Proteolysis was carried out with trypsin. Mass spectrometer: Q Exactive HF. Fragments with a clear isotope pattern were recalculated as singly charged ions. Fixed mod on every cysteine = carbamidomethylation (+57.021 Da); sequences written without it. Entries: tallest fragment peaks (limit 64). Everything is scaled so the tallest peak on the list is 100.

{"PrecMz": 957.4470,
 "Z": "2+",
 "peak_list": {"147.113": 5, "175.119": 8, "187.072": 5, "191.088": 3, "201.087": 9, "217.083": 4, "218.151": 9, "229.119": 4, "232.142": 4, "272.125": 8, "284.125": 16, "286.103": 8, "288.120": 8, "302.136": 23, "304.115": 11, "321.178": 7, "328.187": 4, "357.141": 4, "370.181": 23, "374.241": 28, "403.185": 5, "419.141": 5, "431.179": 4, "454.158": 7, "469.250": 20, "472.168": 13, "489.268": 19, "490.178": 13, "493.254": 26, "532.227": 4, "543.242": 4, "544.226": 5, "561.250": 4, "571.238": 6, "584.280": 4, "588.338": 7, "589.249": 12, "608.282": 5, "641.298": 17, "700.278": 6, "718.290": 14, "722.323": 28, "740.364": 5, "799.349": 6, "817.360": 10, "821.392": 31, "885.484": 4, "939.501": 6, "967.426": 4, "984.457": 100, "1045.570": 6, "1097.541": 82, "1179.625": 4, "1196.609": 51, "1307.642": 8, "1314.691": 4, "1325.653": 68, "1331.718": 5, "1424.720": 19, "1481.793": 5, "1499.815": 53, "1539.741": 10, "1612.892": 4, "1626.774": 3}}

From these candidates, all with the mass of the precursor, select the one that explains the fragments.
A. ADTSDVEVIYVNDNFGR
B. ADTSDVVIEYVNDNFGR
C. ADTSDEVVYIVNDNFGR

ADTSDVEVIYVNDNFGR, option A.

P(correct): 0.99
Assignments:
  175.119 y1+
  187.072 b2+
  217.083 internal-DT
  229.119 internal-VE
  232.142 y2+
  284.125 internal-SDV-H2O
  286.103 internal-DTS-H2O
  288.120 b3+
  302.136 internal-SDV
  304.115 internal-DTS
  328.187 internal-VEV
  357.141 b4-H2O+
  403.185 internal-TSDV
  419.141 internal-DTSD
  431.179 internal-SDVE
  472.168 b5-H2O+
  490.178 b5+
  493.254 y4+
  561.250 a6+
  571.238 b6-H2O+
  589.249 b6+
  608.282 y5+
  700.278 b7-H2O+
  718.290 b7+
  722.323 y6+
  799.349 b8-H2O+
  817.360 b8+
  821.392 y7+
  967.426 y8-NH3+
  984.457 y8+
  1097.541 y9+
  1196.609 y10+
  1307.642 y11-H2O+
  1325.653 y11+
  1424.720 y12+
  1539.741 y13+
  1626.774 y14+